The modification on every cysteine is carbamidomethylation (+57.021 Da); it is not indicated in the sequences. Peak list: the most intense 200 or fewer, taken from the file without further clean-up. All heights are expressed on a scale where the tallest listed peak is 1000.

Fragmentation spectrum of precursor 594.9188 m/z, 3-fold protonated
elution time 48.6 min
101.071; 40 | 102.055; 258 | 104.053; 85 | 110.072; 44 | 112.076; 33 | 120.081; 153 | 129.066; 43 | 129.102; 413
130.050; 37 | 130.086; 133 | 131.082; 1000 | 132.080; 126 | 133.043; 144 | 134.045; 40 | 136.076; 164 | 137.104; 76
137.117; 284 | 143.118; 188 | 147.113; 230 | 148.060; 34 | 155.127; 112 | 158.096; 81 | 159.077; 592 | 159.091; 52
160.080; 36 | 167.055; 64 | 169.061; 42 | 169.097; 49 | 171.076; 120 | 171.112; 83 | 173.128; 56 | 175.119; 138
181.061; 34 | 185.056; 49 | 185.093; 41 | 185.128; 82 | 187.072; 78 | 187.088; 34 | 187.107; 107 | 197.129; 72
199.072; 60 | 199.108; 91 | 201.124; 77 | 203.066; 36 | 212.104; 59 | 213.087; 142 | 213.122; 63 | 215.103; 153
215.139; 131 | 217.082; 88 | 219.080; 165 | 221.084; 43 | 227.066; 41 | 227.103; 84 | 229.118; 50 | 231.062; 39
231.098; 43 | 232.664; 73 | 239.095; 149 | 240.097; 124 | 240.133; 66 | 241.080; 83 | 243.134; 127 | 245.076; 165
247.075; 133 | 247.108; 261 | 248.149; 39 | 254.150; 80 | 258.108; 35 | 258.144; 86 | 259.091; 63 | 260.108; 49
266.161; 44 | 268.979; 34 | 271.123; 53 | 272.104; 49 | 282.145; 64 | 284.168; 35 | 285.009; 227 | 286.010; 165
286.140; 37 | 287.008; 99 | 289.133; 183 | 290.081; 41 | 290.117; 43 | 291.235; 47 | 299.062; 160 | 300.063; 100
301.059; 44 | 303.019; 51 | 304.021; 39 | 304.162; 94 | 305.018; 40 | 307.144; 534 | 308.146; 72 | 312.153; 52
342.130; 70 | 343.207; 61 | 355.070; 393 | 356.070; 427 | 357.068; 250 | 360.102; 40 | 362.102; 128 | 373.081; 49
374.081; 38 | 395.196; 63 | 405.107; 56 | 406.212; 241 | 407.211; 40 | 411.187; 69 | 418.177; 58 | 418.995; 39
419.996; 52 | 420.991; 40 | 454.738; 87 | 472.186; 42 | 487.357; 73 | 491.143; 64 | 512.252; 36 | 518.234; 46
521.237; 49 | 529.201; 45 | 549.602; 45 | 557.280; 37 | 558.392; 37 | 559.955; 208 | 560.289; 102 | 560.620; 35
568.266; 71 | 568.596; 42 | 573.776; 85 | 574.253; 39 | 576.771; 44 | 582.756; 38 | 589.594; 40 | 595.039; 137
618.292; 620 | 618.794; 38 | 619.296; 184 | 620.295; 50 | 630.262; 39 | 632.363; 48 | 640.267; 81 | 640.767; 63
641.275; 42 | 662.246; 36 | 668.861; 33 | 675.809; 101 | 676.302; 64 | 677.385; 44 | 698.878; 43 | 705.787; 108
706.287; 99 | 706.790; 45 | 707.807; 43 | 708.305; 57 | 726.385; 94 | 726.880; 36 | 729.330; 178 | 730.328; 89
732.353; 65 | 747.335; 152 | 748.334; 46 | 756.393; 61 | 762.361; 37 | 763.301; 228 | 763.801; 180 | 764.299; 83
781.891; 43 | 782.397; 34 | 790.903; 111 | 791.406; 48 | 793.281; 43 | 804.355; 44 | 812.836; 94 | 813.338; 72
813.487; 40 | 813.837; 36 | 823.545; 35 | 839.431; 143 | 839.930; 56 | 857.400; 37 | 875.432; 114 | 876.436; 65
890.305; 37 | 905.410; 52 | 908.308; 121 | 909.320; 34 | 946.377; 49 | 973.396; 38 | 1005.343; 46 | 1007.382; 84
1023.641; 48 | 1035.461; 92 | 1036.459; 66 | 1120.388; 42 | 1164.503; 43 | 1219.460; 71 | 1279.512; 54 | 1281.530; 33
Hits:
1. SAVDMDECKEPDVCK - very high
Mods: only the fixed ones
Matched intensity: 41%
Backbone bonds with an ion: 13 of 14
Source protein: Fibrillin-1 (FBN1, P35555)
Protein positions: 2124-2138
Protein's organism: Homo sapiens
Peak assignments: 102.055 immonium E, 104.053 immonium M, 129.102 y1-H2O, 130.086 y1-NH3, 131.082 a2, 133.043 immonium C(cam), 134.045 immonium C(cam) M+1, 147.113 y1, 159.077 b2, 160.080 b2 M+1, 240.133 b3-H2O, 258.144 b3, 286.140 internal AVD, 289.133 y2-H2O, 290.117 y2-NH3, 307.144 y2, 308.146 y2 M+1, 312.153 internal PDV, 342.130 internal EPD, 362.102 internal DMD, 405.107 internal DEC, 406.212 y3, 418.177 internal ECK, 472.186 internal PDVC, 491.143 internal DMDE, 518.234 y8++, 521.237 y4, 582.756 y9++, 618.292 y5, 619.296 y5 M+1, 620.295 y5 M+2, 640.267 y10++, 640.767 y10++ M+1, 705.787 y11++, 706.287 y11++ M+1, 706.790 y11++ M+2, 729.330 y6-H2O, 730.328 y6-H2O M+1, 747.335 y6, 748.334 y6 M+1, 763.301 y12++, 763.801 y12++ M+1, 764.299 y12++ M+2, 812.836 y13++, 813.338 y13++ M+1, 813.837 y13++ M+2, 875.432 y7, 876.436 y7 M+1, 890.305 b8-H2O, 908.308 b8, 909.320 b8 M+1, 1035.461 y8, 1036.459 y8 M+1, 1164.503 y9

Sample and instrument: The analysed material came from Homo sapiens. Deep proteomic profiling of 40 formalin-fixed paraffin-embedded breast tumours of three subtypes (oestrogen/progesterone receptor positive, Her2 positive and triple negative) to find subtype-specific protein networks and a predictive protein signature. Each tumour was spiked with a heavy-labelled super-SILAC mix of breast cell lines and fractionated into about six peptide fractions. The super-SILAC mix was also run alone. Sample conditions: material: breast tumour tissue (FFPE) spiked with super-SILAC mix. Fragmentation technique: HCD.